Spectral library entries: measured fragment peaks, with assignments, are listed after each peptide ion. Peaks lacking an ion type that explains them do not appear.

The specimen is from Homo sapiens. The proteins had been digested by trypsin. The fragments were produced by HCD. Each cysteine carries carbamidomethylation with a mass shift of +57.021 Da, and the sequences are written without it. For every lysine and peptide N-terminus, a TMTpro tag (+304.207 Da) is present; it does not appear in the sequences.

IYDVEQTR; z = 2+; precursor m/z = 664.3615
158.092 118 y_1-NH3
175.119 363 y_1
259.140 83 y_2-NH3
276.166 84 y_2
305.215 145 tag ion
390.305 137 a_1
404.225 247 y_3
418.300 200 b_1
632.335 999 y_5
696.389 497 b_3
747.361 87 y_6
795.457 152 b_4
910.424 211 y_7
924.500 199 b_5
Chance of being right: 0.99

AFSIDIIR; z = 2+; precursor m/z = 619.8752
120.081 92 imm(F)
158.092 81 y_1-NH3
175.119 779 y_1
229.118 54 int ID
271.176 155 y_2-NH3
288.202 111 y_2
316.150 67 int SID
376.253 154 b_1
384.260 58 y_3-NH3
401.286 999 y_3
463.218 108 int FSID
499.287 75 y_4-NH3
516.312 74 y_4
523.321 122 b_2
592.343 55 b_3-H2O
610.353 231 b_3
716.427 62 y_6
723.434 57 b_4
838.463 843 b_5
863.496 133 y_7
951.547 155 b_6
Chance of being right: 0.99

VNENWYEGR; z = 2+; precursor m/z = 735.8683
112.087 158 imm(R-NH3)
136.075 347 imm(Y)
158.092 247 y_1-NH3
159.091 525 imm(W)
175.119 445 y_1
232.140 999 y_2
305.215 202 tag ion
358.135 156 int NEN
361.183 130 y_3
376.289 190 a_1
404.284 310 b_1
518.328 160 b_2
524.245 182 y_4
647.369 237 b_3
710.324 254 y_5
761.412 728 b_4
807.340 206 y_6-NH3
824.366 617 y_6
919.495 181 a_5
947.491 281 b_5
953.407 128 y_7
1050.427 174 y_8-NH3
1067.451 391 y_8
Chance of being right: 0.99

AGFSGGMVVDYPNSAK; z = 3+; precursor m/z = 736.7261
136.075 401 imm(Y)
212.103 171 int PN
299.135 58 int PNS
305.216 81 tag ion
314.171 63 int VVD
376.252 103 b_1
402.236 48 y_5-NH3++
410.747 136 y_5++
433.275 68 b_2
451.321 426 y_1
522.358 224 y_2
580.342 141 b_3
609.390 304 y_3
667.375 97 b_4
706.405 62 y_4-NH3
723.433 258 y_4
781.416 999 b_6
803.461 75 y_5-NH3
820.485 643 y_5
884.462 168 a_7
912.457 821 b_7
983.540 95 y_6
1011.526 239 b_8
1225.620 240 b_10
Chance of being right: 0.99

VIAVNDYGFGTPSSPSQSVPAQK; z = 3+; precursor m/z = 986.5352
120.081 130 imm(F)
136.075 149 imm(Y)
167.081 63 int PS-H2O
185.092 60 int PS
305.216 90 tag ion
313.151 103 int PSQ
376.289 51 a_1
400.184 68 int AVND
404.284 210 b_1
451.320 315 y_1
517.367 175 b_2
579.380 106 y_2
588.403 268 b_3
650.417 84 y_3
687.471 178 b_4
747.468 999 y_4
801.517 70 b_5
846.526 95 y_5
916.540 284 b_6
1079.611 84 b_7
1136.635 107 b_8
1283.695 55 b_9
1284.693 67 b_9 13C
Chance of being right: 0.99